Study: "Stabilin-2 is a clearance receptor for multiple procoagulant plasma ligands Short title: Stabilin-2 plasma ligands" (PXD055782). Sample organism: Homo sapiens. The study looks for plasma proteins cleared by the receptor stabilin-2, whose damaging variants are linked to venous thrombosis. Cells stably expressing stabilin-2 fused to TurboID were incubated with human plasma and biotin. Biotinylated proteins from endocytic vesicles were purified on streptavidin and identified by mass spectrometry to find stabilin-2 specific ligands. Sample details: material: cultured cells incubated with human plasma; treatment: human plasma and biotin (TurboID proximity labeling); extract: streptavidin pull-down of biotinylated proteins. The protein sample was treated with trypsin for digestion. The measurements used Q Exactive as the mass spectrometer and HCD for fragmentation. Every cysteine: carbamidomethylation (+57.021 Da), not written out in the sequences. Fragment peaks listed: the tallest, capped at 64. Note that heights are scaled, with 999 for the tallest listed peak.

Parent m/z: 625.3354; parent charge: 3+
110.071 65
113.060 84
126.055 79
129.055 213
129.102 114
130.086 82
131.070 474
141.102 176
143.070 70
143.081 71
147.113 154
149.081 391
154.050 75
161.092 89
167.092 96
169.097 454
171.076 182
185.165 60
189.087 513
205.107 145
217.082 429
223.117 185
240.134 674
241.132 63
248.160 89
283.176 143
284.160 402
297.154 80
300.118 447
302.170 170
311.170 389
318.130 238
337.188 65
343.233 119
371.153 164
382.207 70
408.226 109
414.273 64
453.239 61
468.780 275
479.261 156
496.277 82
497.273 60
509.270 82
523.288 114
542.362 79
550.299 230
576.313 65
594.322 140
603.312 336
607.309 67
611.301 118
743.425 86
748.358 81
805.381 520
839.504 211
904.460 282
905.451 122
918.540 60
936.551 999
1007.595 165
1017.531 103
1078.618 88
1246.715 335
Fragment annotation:
| m/z | ion |
|---|---|
| 147.113 | y1 |
| 343.233 | y3 |
| 414.273 | y4 |
| 542.362 | y5 |
| 839.504 | y8 |
| 936.551 | y9 |
| 468.780 | y9²⁺ |
| 1007.595 | y10 |
| 1078.618 | y11 |
| 1246.715 | y13 |
| 743.425 | y16²⁺ |
| 217.082 | b2 |
| 318.130 | b3 |
| 129.102 | y1-H2O |
| 130.086 | y1-NH3 |
| 918.540 | y9-H2O |
| 300.118 | b3-H2O |
| 371.153 | b4-H2O |
| 189.087 | a2 |
| 240.134 | internal-APA |
| 311.170 | internal-APAA |
| 337.188 | internal-PAAP |
| 408.226 | internal-PAAPA |
| 479.261 | internal-PAAPAA |
| 497.273 | internal-PAEKA |
| 523.288 | internal-PPAEK |
| 594.322 | internal-PPAEKA |
Best hit: SETAPAAPAAAPPAEKAPVK - high
PTMs: none | Formula: C83H136N22O27 | Calculated mass: 1872.9945 Da | Intensity explained: 51% | Bonds covered: 12 of 19 | Protein match: Histone H1.2 (H1-2, P16403) | Species: Homo sapiens | Precursor neutral mass: 1872.984 Da | Residues the ladder does not order: S1-E2, P5-A7, P8-A9, P13-E15, P18-V19